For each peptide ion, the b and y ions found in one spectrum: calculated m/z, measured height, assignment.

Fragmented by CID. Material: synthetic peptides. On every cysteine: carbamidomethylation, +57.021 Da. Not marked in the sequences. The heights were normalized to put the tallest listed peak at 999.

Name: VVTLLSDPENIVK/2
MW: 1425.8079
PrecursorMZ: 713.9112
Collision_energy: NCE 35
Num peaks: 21
246.1812 50 y2+
300.1918 50 b3+
359.2653 20 y3+
413.2758 90 b4+
473.3082 30 y4+
507.7769 10 y9++
526.3599 300 b5+
564.3190 10 y10++
613.3920 130 b6+
614.8428 290 y11++
699.4036 440 y6+
728.4189 130 b7+
814.4305 420 y7+
901.4625 999 y8+
954.5142 20 b9+
1014.5466 350 y9+
1068.5571 30 b10+
1127.6306 70 y10+
1181.6412 190 b11+
1228.6783 110 y11+
1280.7096 160 b12+

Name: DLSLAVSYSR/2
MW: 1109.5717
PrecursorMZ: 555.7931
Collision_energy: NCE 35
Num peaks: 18
175.1190 30 y1+
229.1183 190 b2+
262.1510 180 y2+
316.1503 120 b3+
425.2143 500 y3+
429.2344 210 b4+
441.7376 120 y8++
498.2797 20 y9++
500.2715 589 b5+
512.2463 999 y4+
599.3399 579 b6+
611.3148 909 y5+
682.3519 789 y6+
686.3719 380 b7+
795.4359 220 y7+
849.4352 90 b8+
882.4680 569 y8+
936.4673 60 b9+

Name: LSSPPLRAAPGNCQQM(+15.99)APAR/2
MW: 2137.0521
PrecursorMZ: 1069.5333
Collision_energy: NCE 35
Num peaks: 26
343.2088 50 y3+
414.2459 75 y4+
595.3450 25 b6+
689.3399 25 y6+
751.4461 225 b7+
817.3985 25 y7+
822.4832 125 b8+
862.9140 25 b16++
893.5203 999 b9+
898.4326 25 b17++
925.9592 375 y17++
969.4753 100 y18++
977.4291 75 y8+
982.4775 50 b19++
1047.5946 100 b11+
1148.4935 25 y10+
1161.6375 100 b12+
1245.5463 425 y11+
1316.5834 150 y12+
1321.6681 75 b13+
1387.6205 250 y13+
1449.7267 100 b14+
1577.7853 150 b15+
1724.8207 75 b16+
1795.8578 150 b17+
1963.9476 75 b19+

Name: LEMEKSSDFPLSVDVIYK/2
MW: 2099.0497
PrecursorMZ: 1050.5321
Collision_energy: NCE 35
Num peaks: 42
310.1761 50 y2+
374.1744 20 b3+
423.2602 80 y3+
503.2170 110 b4+
522.3286 150 y4+
582.7657 10 b10++
631.3120 70 b5+
637.3555 170 y5+
648.3477 20 y11++
682.8237 50 b12++
718.3440 150 b6+
732.3580 10 b13++
736.4240 70 y6+
789.8715 70 b14++
799.4272 260 y14++
805.3760 50 b7+
823.4560 200 y7+
839.4056 50 b15++
863.9485 130 y15++
895.9477 20 b16++
920.4030 629 b8+
929.4688 280 y16++
936.5400 70 y8+
977.4794 30 b17++
993.9901 30 y17++
1033.5928 999 y9+
1067.4714 260 b9+
1164.5242 20 b10+
1180.6613 979 y10+
1277.6083 130 b11+
1295.6882 220 y11+
1364.6403 70 b12+
1382.7202 410 y12+
1463.7086 130 b13+
1469.7522 769 y13+
1578.7356 170 b14+
1597.8472 100 y14+
1677.8040 100 b15+
1726.8898 20 y15+
1790.8881 140 b16+
1857.9303 10 y16+
1953.9514 20 b17+

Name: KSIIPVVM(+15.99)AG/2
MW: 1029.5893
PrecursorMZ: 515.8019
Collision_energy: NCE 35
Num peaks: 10
294.1118 100 y3+
329.2183 20 b3+
393.1802 70 y4+
442.3024 999 b4+
478.2859 430 b9++
589.3014 929 y6+
638.4236 80 b6+
702.3855 30 y7+
737.4920 190 b7+
884.5274 200 b8+

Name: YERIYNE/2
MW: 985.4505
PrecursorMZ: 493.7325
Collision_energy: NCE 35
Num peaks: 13
148.0604 137 y1+
262.1034 392 y2+
293.1132 235 b2+
412.2009 215 y6++
420.2060 450 b6++
425.1667 313 y3+
449.2143 235 b3+
538.2507 98 y4+
562.2984 431 b4+
694.3519 450 y5+
725.3617 999 b5+
823.3945 78 y6+
839.4046 803 b6+

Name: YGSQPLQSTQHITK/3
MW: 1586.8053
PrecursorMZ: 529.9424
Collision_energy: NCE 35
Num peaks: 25
181.1259 20 y3++
221.0921 140 b2+
248.1605 30 y2+
308.1241 70 b3+
361.2445 20 y3+
364.2085 20 y6++
407.7245 90 y7++
436.1827 140 b4+
471.7538 70 y8++
498.3035 60 y4+
533.2354 20 b5+
576.8222 999 y10++
614.2913 30 b11++
626.3621 50 y5+
640.8515 150 y11++
646.3195 40 b6+
670.8333 30 b12++
684.3675 869 y12++
712.8782 869 y13++
721.3572 40 b13++
727.4097 40 y6+
774.3781 20 b7+
814.4418 150 y7+
942.5003 70 y8+
1152.6372 20 y10+

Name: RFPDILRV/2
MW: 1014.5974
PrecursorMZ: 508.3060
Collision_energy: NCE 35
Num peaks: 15
274.1874 10 y2+
304.1768 40 b2+
356.7213 20 y6++
387.2714 10 y3+
401.2296 150 b3+
430.2554 20 y7++
449.7665 270 b7++
500.3555 999 y4+
516.2565 589 b4+
615.3824 10 y5+
629.3406 90 b5+
712.4352 120 y6+
742.4246 90 b6+
859.5036 90 y7+
898.5258 20 b7+

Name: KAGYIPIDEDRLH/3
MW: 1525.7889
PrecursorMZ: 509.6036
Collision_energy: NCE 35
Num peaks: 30
156.0768 100 y1+
200.1394 20 b2+
213.1346 80 y3++
269.1608 20 y2+
270.6481 100 y4++
315.6841 110 b6++
335.1694 150 y5++
392.6828 220 y6++
420.2242 60 b4+
425.2619 60 y3+
429.7396 30 b8++
494.2609 90 b9++
497.7513 999 y8++
533.3082 639 b5+
540.2889 130 y4+
554.2933 140 y9++
629.8250 80 b11++
630.3610 170 b6+
635.8250 40 y10++
664.3357 320 y11++
669.3315 210 y5+
686.3670 729 b12++
699.8542 719 y12++
743.4450 100 b7+
784.3584 679 y6+
858.4720 100 b8+
897.4424 70 y7+
987.5146 30 b9+
994.4952 390 y8+
1102.5415 30 b10+

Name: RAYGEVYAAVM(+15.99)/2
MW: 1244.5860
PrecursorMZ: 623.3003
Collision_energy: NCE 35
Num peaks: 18
265.1216 380 y2+
336.1588 210 y3+
391.2088 20 b3+
407.1959 190 y4+
420.2060 20 b7++
455.7245 190 b8++
491.2431 639 b9++
540.7773 609 b10++
570.2592 270 y5+
577.2729 110 b5+
669.3276 70 y6+
676.3413 310 b6+
839.4046 280 b7+
855.3917 20 y8+
910.4418 470 b8+
981.4789 839 b9+
1018.4550 10 y9+
1080.5472 999 b10+

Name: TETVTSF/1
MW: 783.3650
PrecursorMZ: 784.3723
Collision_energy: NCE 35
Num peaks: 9
231.0975 48 b2+
253.1183 48 y2+
332.1452 210 b3+
354.1660 193 y3+
431.2137 403 b4+
453.2344 145 y4+
532.2613 758 b5+
554.2820 483 y5+
619.2933 999 b6+